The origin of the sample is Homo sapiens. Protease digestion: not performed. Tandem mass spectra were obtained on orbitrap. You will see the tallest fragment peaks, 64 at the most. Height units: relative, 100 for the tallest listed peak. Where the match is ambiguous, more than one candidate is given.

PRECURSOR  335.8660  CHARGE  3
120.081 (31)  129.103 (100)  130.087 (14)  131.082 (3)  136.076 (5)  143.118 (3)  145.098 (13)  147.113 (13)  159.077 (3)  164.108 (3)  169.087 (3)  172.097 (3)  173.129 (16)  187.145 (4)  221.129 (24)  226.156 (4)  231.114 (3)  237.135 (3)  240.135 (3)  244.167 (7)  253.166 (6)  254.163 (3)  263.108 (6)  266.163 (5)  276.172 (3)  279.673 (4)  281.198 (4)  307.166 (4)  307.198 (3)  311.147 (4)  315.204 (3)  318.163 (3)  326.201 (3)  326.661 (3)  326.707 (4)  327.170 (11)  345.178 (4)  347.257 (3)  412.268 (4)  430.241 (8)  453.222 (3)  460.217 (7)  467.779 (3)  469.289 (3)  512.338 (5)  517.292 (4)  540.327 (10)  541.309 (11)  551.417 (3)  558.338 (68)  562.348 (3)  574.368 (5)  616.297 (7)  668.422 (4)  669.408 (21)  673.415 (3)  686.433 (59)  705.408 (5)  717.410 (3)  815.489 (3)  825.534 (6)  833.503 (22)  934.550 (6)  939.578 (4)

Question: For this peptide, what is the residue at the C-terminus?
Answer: Lysine (K).

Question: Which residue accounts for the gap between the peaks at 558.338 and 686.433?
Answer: Peak-to-peak difference 128.095; matches lysine (K), residue mass 128.095.

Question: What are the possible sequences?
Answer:
#1 ATFKSRAPK: 99%

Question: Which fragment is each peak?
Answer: 120.081 imm F, 129.103 y1-H2O, 130.087 y1-NH3, 145.098 a2, 147.113 y1, 226.156 y2-H2O, 244.167 y2, 276.172 int FK, 279.673 y5²⁺, 315.204 y3, 430.241 b8²⁺, 467.779 y8²⁺, 540.327 y5-H2O, 541.309 y5-NH3, 558.338 y5, 668.422 y6-H2O, 669.408 y6-NH3, 686.433 y6, 815.489 y7-H2O, 833.503 y7, 934.550 y8

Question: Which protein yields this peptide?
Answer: Protein capicua homolog (CIC, Q96RK0), residues 111 to 119.

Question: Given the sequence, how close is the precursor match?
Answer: We calculate m/z 335.8662, so the error is -0.5 ppm.

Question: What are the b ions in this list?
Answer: b8.